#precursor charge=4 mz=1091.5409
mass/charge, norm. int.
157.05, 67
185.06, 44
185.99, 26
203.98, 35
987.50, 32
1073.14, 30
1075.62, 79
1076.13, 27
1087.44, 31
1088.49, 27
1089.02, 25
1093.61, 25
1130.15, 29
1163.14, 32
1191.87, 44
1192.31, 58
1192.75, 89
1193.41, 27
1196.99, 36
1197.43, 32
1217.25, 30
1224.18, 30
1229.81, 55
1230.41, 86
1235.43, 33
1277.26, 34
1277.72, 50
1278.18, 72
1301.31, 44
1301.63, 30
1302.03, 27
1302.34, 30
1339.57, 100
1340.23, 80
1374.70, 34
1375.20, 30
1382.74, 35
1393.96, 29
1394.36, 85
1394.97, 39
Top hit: not identified

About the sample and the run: Sample origin: Homo sapiens. Experimental condition: material: cervical cytology cells (ThinPrep liquid-based sample); method: Orbitrap Fusion, DDA. The enzyme used for digestion was trypsin. Low-resolution MS/MS; allow 0.5 m/z on fragment masses.